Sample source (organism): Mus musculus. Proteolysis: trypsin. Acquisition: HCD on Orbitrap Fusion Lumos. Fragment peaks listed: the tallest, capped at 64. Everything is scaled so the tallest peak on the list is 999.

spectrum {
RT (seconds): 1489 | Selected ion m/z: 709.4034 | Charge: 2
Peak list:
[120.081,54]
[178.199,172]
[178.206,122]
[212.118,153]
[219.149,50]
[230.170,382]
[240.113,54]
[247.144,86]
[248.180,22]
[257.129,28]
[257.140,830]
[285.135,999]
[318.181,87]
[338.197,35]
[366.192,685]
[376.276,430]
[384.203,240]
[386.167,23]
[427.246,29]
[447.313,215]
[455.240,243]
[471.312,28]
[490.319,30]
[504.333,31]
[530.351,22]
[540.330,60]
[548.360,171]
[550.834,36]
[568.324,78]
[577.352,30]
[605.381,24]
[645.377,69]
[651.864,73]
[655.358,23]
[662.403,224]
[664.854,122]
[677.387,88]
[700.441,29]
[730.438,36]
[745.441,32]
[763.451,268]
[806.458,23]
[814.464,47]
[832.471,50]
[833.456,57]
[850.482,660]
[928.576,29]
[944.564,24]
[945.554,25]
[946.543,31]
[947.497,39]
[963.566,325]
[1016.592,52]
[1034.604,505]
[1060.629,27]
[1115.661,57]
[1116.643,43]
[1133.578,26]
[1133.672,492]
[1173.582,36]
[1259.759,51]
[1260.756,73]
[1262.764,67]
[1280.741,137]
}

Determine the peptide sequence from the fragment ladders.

With a charge of 2+, the precursor at m/z 709.4034 amounts to 1416.792 Da as a neutral molecule.

From the C-terminus, the y series, with water plus one proton (19.018) as its origin:
y1 376.276: +357.258 = K(+229.16)
y2 447.313: +71.037 = A
y3 548.360: +101.047 = T
y4 662.403: +114.043 = N
y5 763.451: +101.048 = T
y6 850.482: +87.031 = S
y7 963.566: +113.084 = L/I
y8 1034.604: +71.038 = A
y9 1133.672: +99.068 = V
y10 1280.741: +147.069 = F
Remaining mass between the last y ion and MH+: 137.06 = H

b ions read from the N-terminal end; the starting point is a proton (1.007):
b2 285.135: +284.128 = maybe F + H; order not shown
b3 384.203: +99.068 = V
b4 455.240: +71.037 = A
b5 568.324: +113.084 = L/I
b6 655.358: +87.034 = S

matched_peptide = HFVALSTNTAK[TMT6plex]; calculated_mass = 1416.793 Da. The steps do not tell L from I, so the letters chosen there are not shown by the ladders.

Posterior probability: 0.99
Peaks accounted for: 120.081 [imm(F)], 219.149 [int FV-CO], 230.170 [cleaved tag], 247.144 [int FV], 257.140 [a_2], 285.135 [b_2], 318.181 [int FVA], 366.192 [b_3-H2O], 376.276 [y_1], 384.203 [b_3], 427.246 [a_4], 447.313 [y_2], 455.240 [b_4], 530.351 [y_3-H2O], 540.330 [a_5], 548.360 [y_3], 568.324 [b_5], 645.377 [y_4-NH3], 655.358 [b_6], 662.403 [y_4], 745.441 [y_5-H2O], 763.451 [y_5], 832.471 [y_6-H2O], 833.456 [y_6-NH3], 850.482 [y_6], 945.554 [y_7-H2O], 946.543 [y_7-NH3], 963.566 [y_7], 1016.592 [y_8-H2O], 1034.604 [y_8], 1115.661 [y_9-H2O], 1116.643 [y_9-NH3], 1133.672 [y_9], 1280.741 [y_10]